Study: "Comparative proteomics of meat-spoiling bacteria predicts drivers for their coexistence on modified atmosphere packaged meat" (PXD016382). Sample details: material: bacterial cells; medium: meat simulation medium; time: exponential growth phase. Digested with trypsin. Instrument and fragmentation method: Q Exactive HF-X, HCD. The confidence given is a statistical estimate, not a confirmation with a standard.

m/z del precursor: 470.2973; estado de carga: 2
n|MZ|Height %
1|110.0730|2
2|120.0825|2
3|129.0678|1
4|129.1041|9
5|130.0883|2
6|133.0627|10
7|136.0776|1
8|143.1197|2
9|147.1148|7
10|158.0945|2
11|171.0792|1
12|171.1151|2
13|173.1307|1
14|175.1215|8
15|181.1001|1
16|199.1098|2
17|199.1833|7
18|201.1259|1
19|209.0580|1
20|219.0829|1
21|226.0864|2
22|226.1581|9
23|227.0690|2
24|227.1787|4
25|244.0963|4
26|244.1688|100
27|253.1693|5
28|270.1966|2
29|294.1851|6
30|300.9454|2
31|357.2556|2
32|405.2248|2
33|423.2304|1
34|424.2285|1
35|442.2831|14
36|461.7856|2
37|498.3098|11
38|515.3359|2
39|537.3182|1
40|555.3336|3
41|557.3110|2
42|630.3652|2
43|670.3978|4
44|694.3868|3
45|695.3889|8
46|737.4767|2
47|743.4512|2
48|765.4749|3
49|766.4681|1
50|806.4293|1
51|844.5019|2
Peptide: LRIDGPLR, 0.99
Modifications: none; Elemental formula: C41H74N14O11; Theoretical neutral mass: 938.5661 Da; Share of listed intensity explained: 22%; Bonds covered: 5 of 7; Measured neutral mass: 938.580 Da; Residues the ladder does not order: L1-R2, P6-L7
Peaks accounted for: 175.12 is y1, 442.28 is y4, 557.31 is y5, 670.40 is y6, 270.20 is b2, 498.31 is b4, 555.33 is b5, 765.47 is b7, 158.09 is y1-NH3, 253.17 is b2-NH3, 537.32 is b5-H2O, 737.48 is a7, 461.79 is parent-NH3 2+